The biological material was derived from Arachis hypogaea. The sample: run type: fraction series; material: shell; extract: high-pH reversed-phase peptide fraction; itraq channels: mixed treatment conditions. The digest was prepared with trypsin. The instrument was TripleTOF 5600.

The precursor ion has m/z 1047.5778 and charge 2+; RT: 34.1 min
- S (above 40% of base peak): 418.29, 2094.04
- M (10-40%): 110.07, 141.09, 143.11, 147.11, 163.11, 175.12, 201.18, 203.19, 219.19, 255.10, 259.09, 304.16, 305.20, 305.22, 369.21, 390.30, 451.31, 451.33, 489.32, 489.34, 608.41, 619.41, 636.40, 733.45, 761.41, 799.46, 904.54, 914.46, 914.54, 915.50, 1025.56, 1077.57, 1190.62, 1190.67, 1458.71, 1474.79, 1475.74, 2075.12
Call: (itraq8)-LAFYDYIGNNPAK(itraq8) - very strong, 99%
Monoisotopic mass: 2093.1407 Da
Intensity explained: 34%
Bond coverage: 9 of 12
Precursor neutral mass: 2093.141 Da
Interpreted peaks: b1 (418.29) | y3 (619.41) | b7 (1190.62) | y1 (451.31) | b3 (636.40) | b2 (489.34) | b4 (799.46) | b10 (1475.74) | a1 (390.30) | b10-17 (1458.71) | b6 (1077.57) | a3 (608.41) | y4 (733.45)